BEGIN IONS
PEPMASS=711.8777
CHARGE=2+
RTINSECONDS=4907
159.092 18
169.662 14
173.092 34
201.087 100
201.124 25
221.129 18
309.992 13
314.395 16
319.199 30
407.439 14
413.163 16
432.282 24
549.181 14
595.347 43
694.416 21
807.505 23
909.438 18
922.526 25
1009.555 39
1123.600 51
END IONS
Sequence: AEVNSDLVYITAK
Confidence: confident, 99%
PTMs: none | Mass error: +0.4 ppm | Matched intensity: 75% | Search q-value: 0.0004 | Protein: Coagulation factor XIII A chain (F13a1, Q8BH61) | Residues: 434-446 | Precursor neutral mass: 1421.741 Da | Order not shown by the fragments: A1-E2, T11-K13
Peak annotations: 173.092: a2 | 201.087: b2 | 201.124: y2-NH3 | 319.199: y3 | 432.282: y4 | 595.347: y5 | 694.416: y6 | 807.505: y7 | 922.526: y8 | 1009.555: y9 | 1123.600: y10

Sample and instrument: Sample organism: Mus musculus. Digestion was done with trypsin. Fragment spectra were generated by HCD and measured on Orbitrap Exploris 480.